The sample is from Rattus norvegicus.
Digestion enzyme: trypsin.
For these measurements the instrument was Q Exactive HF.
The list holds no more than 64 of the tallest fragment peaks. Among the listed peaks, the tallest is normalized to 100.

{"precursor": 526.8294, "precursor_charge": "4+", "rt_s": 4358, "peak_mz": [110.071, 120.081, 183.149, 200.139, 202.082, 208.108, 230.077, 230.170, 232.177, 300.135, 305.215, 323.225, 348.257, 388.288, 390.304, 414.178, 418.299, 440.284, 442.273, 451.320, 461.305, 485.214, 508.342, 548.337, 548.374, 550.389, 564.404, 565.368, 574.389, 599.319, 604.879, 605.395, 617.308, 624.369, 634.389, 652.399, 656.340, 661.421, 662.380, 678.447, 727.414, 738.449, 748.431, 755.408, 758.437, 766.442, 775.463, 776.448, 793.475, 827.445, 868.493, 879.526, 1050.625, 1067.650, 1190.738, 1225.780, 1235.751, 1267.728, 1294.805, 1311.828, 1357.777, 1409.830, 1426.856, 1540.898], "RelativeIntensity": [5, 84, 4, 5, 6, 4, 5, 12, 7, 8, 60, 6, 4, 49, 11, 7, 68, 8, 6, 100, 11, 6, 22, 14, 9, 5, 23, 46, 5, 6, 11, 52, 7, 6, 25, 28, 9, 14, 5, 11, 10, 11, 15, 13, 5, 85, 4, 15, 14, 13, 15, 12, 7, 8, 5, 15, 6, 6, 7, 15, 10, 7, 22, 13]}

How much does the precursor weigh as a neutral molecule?
2103.288 Da, i.e. (m/z − 1.00728) × 4.

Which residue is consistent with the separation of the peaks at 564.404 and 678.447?
The difference is 114.043, which corresponds to asparagine (N), residue mass 114.043.

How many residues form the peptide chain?
It has 10 residues.

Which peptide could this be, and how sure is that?
(+304.21)-LFSNLK(+304.21)DNLK(+304.21)
Confidence: almost certain

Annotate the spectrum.
y1 451.32, b4 766.44, Imm-F 120.08, b1 418.30, cleaved tag 305.22, b2 565.37, b3 652.40, b3-H2O 634.39, y2 564.40, b7 1426.86, y4-NH3 776.45, b6 1311.83, b4-H2O 748.43, y5 1225.78, y4 793.48, y3-NH3 661.42, internal-K(+304.21)D 548.34, b8 1540.90, b5 879.53, a1 390.30, a4 738.45, y3 678.45, y5-NH3^2 604.88, b7-NH3 1409.83, b6-NH3 1294.81, internal-SN 202.08, internal-K(+304.21)DN 662.38, internal-DN 230.08, y4-H2O 775.46